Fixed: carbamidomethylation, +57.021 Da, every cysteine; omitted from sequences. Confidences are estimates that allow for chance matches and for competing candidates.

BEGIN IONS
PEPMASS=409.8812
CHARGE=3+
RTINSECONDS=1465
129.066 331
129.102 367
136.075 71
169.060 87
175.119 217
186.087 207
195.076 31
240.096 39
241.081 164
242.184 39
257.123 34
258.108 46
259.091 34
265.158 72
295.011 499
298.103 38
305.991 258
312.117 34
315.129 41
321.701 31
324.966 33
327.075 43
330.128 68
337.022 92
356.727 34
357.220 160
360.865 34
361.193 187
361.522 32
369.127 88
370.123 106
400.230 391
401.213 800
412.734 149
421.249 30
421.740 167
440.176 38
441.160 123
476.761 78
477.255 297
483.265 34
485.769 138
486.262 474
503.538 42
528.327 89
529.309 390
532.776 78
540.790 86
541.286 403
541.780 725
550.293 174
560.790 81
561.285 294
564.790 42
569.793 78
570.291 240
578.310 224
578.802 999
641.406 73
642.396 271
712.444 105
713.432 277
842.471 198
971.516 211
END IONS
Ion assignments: 175.119: y1 +R, 401.213: y3 +PQ(+0.98), 529.309: y4 +K, 265.158: y4(2+), 642.396: y5 +L, 321.701: y5(2+), 713.432: y6 +A, 357.220: y6(2+), 842.471: y7 +E, 421.740: y7(2+), 971.516: y8 +E, 486.262: y8(2+), 550.293: y9(2+) +Q, 578.802: y10(2+) +G, 129.066: b2 +AG, 257.123: b3 +Q, 412.734: y7-H2O(2+), 477.255: y8-H2O(2+), 541.286: y9-H2O(2+), 541.780: y9-NH3(2+), 569.793: y10-H2O(2+), 570.291: y10-NH3(2+), 240.096: b3-NH3, 186.087: int GQ, 241.081: int EE-H2O, 242.184: int LK, 258.108: int QE, 259.091: int EE, 312.117: int EEA-H2O, 315.129: int GQE, 330.128: int EEA
Proposed peptide: AGQEEALKPQ(+0.98)R - 99%
Modified residues: deamidation on Q10 | Theoretical neutral mass: 1226.6255 Da | Precursor error: -3.0 ppm | Share of listed intensity explained: 65% | Bond coverage: 9 of 10 | Protein: Uncharacterized protein C8orf74 (C8orf74, Q6P047) | Organism: Homo sapiens | Precursor neutral mass: 1226.622 Da | Order not shown by the fragments: P9-Q10

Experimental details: Sample organism: Homo sapiens. Fragmentation was carried out by HCD.